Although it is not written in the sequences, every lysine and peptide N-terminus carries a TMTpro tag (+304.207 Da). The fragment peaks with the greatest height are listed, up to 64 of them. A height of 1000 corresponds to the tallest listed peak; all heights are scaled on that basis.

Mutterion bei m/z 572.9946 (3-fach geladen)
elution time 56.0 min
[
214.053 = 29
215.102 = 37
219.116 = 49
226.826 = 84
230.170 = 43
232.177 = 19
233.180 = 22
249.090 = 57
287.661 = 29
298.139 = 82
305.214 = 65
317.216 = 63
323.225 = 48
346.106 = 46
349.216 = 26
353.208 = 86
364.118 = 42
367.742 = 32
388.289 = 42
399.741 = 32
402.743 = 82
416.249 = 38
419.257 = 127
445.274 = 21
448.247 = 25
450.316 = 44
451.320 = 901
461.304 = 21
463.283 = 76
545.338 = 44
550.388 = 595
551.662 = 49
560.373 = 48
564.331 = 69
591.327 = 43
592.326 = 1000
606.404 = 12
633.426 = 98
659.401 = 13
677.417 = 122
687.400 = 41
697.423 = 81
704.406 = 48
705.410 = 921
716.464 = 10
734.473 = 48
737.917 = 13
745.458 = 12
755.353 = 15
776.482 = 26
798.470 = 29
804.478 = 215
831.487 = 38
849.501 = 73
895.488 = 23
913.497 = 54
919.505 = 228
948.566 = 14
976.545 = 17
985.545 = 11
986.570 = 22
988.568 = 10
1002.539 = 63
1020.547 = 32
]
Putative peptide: GTEIVDTM[+15.9949]VK (99%)
PTMs: oxidation on M8
Explained intensity: 81%
Backbone bonds with an ion: 8 of 9
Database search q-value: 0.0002
Source protein: Putative methyl accepting chemotaxis protein (Bd1340, Q6MNB9)
Taxon: Bdellovibrio bacteriovorus
Observed mass: 1715.962 Da
Fragment matches: y1+ at 451.320, y2+ at 550.388, y3+ at 697.423, y3++ at 349.216, y4+ at 798.470, y4++ at 399.741, y5+ at 913.497, b2+ at 463.283, b3+ at 592.326, b4+ at 705.410, b5+ at 804.478, b6+ at 919.505, b7+ at 1020.547, y3-CH4SO+ at 633.426, y3-CH4SO++ at 317.216, y4-CH4SO+ at 734.473, y4-CH4SO++ at 367.742, y5-CH4SO+ at 849.501, y5-H2O+ at 895.488, y5-H2O++ at 448.247, y6-CH4SO+ at 948.566, b2-H2O+ at 445.274, b4-H2O+ at 687.400, b7-H2O+ at 1002.539, a3+ at 564.331, a4+ at 677.417, a5+ at 776.482, precursor-CH4SO+++ at 551.662, internal-VD at 215.102, internal-TM[+15.9949] at 249.090, internal-DTM[+15.9949]-H2O at 346.106, internal-DTM[+15.9949] at 364.118, intact tag at 305.214

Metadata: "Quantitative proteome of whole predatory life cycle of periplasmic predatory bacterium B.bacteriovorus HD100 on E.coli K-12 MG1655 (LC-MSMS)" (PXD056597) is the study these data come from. Taxonomy: Bdellovibrio bacteriovorus HD100. Recorded for this sample: strain: HD100 and K-12 MG1655; material: cell pellet; genotype: wild type; medium: Ca/HEPES buffer. Digestion of the proteins employed trypsin. Which instrument? Orbitrap Fusion Lumos.